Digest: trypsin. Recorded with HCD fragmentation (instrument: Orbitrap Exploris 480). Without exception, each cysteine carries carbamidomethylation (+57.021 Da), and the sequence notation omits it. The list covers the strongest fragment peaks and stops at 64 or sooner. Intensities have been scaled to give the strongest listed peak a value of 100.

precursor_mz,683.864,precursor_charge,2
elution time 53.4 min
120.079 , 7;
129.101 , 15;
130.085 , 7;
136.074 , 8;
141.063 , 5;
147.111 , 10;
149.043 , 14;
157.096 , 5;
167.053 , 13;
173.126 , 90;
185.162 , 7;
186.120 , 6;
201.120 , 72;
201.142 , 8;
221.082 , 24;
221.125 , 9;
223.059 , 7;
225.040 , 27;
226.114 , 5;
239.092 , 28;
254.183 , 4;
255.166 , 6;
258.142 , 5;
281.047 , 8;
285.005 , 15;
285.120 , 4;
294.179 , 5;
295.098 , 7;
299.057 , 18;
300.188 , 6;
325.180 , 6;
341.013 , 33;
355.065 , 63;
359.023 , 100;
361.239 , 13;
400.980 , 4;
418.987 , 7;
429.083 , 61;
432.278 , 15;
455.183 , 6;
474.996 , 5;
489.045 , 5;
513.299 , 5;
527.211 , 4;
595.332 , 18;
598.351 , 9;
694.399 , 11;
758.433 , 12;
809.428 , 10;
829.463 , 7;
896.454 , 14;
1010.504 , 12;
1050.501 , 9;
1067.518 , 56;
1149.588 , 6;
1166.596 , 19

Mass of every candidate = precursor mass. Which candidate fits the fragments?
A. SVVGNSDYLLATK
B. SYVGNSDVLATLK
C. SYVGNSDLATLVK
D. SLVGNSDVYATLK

Answer: D

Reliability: 99%
Annotation: 129.101 y1-H2O, 130.085 y1-NH3, 136.074 Imm-Y, 147.111 y1, 173.126 a2, 201.120 b2, 300.188 b3, 361.239 y3, 432.278 y4, 595.332 y5, 694.399 y6, 809.428 y7, 896.454 y8, 1010.504 y9, 1050.501 y10-NH3, 1067.518 y10, 1166.596 y11